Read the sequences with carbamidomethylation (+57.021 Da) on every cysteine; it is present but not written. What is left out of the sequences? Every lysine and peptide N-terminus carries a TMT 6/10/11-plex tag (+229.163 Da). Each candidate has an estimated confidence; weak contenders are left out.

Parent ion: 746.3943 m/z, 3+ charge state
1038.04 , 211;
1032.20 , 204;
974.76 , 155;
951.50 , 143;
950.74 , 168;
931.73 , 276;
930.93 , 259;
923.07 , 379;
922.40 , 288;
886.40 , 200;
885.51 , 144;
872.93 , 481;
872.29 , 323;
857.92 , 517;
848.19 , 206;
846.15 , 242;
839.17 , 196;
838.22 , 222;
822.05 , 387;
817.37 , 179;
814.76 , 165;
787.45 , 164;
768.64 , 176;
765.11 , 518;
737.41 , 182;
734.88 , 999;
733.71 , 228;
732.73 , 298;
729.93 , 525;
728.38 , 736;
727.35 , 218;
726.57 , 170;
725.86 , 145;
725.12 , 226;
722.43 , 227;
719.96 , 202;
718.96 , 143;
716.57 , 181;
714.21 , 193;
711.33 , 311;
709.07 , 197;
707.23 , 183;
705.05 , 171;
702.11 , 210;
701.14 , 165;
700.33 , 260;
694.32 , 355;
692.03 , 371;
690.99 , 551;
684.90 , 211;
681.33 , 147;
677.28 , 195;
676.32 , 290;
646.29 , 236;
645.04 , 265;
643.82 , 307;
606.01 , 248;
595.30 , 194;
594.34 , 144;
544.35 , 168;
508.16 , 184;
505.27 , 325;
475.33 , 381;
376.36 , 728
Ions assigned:
508.16  y_4
594.34  b_8++
595.30  y_5
643.82  b_9++
676.32  y_11++
700.33  b_10++
725.86  y_12++
787.45  b_5
822.05  b_12++
838.22  y_7
886.40  b_6
950.74  b_15++
1032.20  b_16++
Best candidate: DTDIIVWDVINESGLYR
Conf.: high
Elemental formula: C98[13C]4H158N23[15N]O32
Calculated mass: 2236.1579 Da
Precursor mass error: +1.4 ppm
Share of listed intensity explained: 16%
Backbone bonds with an ion: 9 of 16
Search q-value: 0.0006
Source protein: WD repeat-containing protein 3 (WDR3, Q9UNX4)
Protein positions: 128-144
Protein's organism: Homo sapiens
Neutral mass: 2236.161 Da
Order not shown by the fragments: D1-I5, W7-D8, N11-E12, G14-L15

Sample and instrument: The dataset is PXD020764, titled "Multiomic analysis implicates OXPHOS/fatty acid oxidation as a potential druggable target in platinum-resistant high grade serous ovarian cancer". Organism of origin: Homo sapiens. Peptides were generated by digestion with trypsin. Mass spectrometer: Orbitrap Fusion. Fragmentation method: CID. Low-resolution MS/MS; allow 0.5 m/z on fragment masses.